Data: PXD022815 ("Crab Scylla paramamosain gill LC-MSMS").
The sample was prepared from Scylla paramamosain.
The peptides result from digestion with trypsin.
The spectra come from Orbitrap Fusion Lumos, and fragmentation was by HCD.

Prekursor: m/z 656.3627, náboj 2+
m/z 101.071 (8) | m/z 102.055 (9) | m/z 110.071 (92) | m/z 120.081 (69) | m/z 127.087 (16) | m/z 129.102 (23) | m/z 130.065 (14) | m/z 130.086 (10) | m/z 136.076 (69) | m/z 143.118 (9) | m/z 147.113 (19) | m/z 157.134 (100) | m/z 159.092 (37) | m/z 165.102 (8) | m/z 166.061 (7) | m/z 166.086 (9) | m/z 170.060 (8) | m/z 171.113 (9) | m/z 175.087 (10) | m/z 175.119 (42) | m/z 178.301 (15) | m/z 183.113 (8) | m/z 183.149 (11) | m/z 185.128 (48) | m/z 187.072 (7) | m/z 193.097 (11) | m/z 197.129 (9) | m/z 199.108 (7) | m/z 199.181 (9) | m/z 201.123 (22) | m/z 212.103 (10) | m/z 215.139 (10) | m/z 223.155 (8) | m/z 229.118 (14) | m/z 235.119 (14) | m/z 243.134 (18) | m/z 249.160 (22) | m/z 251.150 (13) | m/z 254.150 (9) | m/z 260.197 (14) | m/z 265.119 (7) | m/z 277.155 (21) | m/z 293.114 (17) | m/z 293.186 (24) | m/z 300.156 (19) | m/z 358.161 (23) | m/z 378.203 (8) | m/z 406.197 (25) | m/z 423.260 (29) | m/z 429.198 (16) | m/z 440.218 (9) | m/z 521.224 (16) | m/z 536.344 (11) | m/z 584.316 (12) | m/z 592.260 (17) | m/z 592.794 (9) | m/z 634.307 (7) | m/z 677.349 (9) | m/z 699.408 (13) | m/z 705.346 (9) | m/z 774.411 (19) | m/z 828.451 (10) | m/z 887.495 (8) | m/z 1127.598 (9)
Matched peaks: 147.113: y1 +K; 260.197: y2 +I; 423.260: y3 +Y; 536.344: y4 +I; 699.408: y5 +Y; 828.451: y6 +E; 1127.598: y9 +ADL; 185.128: b2 +AL; 129.102: y1-H2O; 130.086: y1-NH3; 157.134: a2; 300.156: internal-LAD; 358.161: internal-DLE; 406.197: internal-LEY; 429.198: internal-ADLE; 440.218: internal-YIY; 521.224: internal-DLEY; 102.055: immonium E; 136.076: immonium Y
Proposed sequence: ALADLEYIYIK
Confidence: 0.99
Modified residues: none
Theoretical neutral mass: 1310.7122 Da
Mass error: -1.0 ppm
Matched intensity: 39%
Bonds covered: 7 of 10
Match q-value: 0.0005
From protein: Basement membrane-specific heparan sulfate proteoglycan core protein (O3P69_003490, A0AAW0UMJ9)
Species: Scylla paramamosain
Neutral mass: 1310.711 Da
Cleavage: one end was not made by the enzyme